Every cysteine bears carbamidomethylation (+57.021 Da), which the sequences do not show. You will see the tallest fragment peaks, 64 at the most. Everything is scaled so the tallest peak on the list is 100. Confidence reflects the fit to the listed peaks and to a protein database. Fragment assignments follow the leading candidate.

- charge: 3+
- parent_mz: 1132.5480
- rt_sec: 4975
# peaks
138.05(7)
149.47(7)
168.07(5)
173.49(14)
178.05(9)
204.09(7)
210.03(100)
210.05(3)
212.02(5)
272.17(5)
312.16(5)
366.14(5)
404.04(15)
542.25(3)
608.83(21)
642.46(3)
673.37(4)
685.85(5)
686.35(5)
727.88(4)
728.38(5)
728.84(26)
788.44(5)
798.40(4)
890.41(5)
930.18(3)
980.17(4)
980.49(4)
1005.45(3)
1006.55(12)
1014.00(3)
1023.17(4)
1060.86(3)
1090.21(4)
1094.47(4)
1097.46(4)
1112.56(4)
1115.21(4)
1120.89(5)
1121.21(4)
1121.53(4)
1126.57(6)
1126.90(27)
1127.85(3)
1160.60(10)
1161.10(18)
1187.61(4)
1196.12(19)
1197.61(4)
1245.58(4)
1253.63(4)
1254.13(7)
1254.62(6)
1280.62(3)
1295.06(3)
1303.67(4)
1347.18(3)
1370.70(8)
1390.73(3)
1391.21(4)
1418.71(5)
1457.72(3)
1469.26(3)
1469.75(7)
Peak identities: 788.44 (y7) | 1370.70 (y12) | 685.85 (y12²⁺) | 1160.60 (y20²⁺) | 1196.12 (y21²⁺ +A) | 1253.63 (y22²⁺ +D) | 1418.71 (y26²⁺) | 1469.26 (y27²⁺ +T) | 890.41 (b9) | 1005.45 (b10 +D) | 1187.61 (y21-NH3²⁺) | 312.16 (b3-H2O) | 542.25 (b5-H2O) | 1126.57 (precursor-H2O³⁺) | 1126.90 (precursor-NH3³⁺) | 686.35 (y12²⁺ iso1) | 1161.10 (y20²⁺ iso1) | 1254.13 (y22²⁺ iso1)
Potential peptides:
1. ESLETGSSVDAPPRPYHTTPNSHFGTENVLR, low, 60%

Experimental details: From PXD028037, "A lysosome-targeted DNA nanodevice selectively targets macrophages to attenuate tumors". Taxon: Mus musculus. The sample was digested using trypsin. Spectra were acquired by HCD fragmentation; the instrument was Orbitrap Fusion Lumos.